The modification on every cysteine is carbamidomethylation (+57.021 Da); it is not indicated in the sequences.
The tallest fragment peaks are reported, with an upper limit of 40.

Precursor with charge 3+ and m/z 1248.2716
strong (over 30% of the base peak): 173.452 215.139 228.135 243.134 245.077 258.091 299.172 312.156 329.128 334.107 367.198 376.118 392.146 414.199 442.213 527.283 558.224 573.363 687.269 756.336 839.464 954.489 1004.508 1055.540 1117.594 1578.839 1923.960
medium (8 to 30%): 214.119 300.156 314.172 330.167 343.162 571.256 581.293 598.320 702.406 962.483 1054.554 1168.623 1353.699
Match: ELSMDEFWALNVEAIAPCALENAITN(+0.98)HEAELIK, 0.45; or EISMDEFWALNVEAIAPCALENAITN(+0.98)HEAELIK, 0.45
I/L variants: identical fragment masses.
Precursor neutral mass: 3741.793 Da
Peak labels (first sequence): 215.139 -> a(2) | 243.134 -> b(2) | 299.172 -> ALN internal | 300.156 -> VEA internal | 312.156 -> b(3)-H2O | 314.172 -> EAI internal | 329.128 -> APC internal | 330.167 -> b(3) | 334.107 -> SMD internal | 343.162 -> NVE internal | 376.118 -> MDE internal | 392.146 -> DEF internal | 414.199 -> NVEA internal | 442.213 -> IAPC internal | 558.224 -> b(5)-H2O | 571.256 -> PCALE internal | 573.363 -> y(5) | 687.269 -> b(6)-H2O | 702.406 -> y(6) | 839.464 -> y(7) | 954.489 -> y(8) | 962.483 -> y(17)^2 | 1055.540 -> y(9) | 1168.623 -> y(10) | 1353.699 -> y(12) | 1923.960 -> y(17)

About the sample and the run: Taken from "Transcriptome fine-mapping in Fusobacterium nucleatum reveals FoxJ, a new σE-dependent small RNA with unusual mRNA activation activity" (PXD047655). Sample organism: Fusobacterium nucleatum subsp. nucleatum ATCC 23726. Sample conditions: strain: ATCC 23726; material: cells; genome: NZ_CP028109.1. Proteins were subjected to digestion with trypsin. Recorded with HCD fragmentation (instrument: Orbitrap Fusion).